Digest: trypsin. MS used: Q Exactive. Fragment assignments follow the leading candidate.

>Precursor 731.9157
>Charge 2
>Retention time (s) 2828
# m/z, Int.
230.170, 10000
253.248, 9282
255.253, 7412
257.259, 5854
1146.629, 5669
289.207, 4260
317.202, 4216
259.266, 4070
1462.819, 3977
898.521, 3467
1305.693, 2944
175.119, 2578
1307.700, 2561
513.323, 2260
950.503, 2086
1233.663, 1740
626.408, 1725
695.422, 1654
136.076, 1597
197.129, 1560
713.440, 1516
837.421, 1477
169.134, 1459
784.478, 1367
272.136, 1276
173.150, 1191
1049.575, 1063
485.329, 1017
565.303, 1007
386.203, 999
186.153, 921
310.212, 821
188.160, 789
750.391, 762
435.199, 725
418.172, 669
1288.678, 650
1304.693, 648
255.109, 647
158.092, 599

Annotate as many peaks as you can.
y1 +R = 175.119; y6 = 750.391; y7 +S = 837.421; y8 +L = 950.503; y9 +V = 1049.575; y10 +P = 1146.629; b1 +(+229.16)-S = 317.202; b3 +PV = 513.323; b4 +L = 626.408; b5 +S = 713.440; b6 +A = 784.478; b7 +N = 898.521; y1-NH3 = 158.092; y2-NH3 = 272.136; y3-NH3 = 435.199; b5-H2O = 695.422; a1 = 289.207; a3 = 485.329; prec = 1462.819; int(PV-CO) = 169.134; int(PV) = 197.129; int(PVL) = 310.212; int(LSAN) = 386.203; imm Y = 136.076; tag ion = 230.170

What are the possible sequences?
(+229.16)-SPVLSANIYNR
Probability correct: 99%

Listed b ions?
b1, b3, b4, b5, b6 and b7.

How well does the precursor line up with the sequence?
Error +1.8 ppm vs. calculated m/z 731.9144.